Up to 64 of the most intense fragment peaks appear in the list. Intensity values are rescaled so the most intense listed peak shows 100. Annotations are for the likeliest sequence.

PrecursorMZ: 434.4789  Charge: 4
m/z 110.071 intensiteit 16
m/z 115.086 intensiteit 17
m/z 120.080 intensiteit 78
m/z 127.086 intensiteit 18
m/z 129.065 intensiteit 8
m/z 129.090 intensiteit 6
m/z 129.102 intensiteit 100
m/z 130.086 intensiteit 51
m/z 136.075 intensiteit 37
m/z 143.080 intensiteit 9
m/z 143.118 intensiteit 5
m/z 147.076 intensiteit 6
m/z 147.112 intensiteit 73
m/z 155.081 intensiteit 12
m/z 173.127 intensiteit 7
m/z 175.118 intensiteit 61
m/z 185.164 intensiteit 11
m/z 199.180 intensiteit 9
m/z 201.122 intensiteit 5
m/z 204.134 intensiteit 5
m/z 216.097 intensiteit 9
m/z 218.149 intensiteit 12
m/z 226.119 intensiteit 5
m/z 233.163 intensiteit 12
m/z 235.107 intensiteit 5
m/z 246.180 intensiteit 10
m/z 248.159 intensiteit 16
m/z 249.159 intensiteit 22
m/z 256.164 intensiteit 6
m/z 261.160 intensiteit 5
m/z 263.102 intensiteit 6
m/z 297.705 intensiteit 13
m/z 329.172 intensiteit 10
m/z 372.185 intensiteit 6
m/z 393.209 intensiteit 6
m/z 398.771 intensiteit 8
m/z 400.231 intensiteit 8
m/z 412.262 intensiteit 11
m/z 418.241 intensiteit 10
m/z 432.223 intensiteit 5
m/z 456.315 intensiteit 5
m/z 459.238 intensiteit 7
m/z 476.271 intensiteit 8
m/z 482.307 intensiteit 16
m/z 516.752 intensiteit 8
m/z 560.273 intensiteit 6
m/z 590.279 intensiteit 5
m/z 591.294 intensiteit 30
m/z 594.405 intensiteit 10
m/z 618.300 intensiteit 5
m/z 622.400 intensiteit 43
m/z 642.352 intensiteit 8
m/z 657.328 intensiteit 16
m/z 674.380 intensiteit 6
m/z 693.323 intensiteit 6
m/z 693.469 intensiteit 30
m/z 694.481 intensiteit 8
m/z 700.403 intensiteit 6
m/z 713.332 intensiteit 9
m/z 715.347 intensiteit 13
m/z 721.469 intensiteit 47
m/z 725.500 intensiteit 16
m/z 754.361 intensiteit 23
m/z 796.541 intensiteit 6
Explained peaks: y(1)+ 147.112, y(2)+ 218.149, y(6)+ 674.380, y(8)++ 459.238, y(9)++ 516.752, y(10)++ 590.279, y(13)++ 754.361, y(1)-H2O+ 129.102, y(1)-NH3+ 130.086, y(2)-NH3+ 201.122, y(7)-NH3++ 393.209, immonium F 120.080
Putative peptide: VKSQIFDDQDNKVAK (prob. 99%)
Formula: C75H123N21O26
Error: -4.8 ppm
Explained intensity: 35%
Bond coverage: 7 of 14
Stretches of unproven order: V1-K2, S3-I5, D8-Q9, D10-V13

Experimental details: For digestion, trypsin was used. Instrument and fragmentation method: Orbitrap Exploris 480, HCD.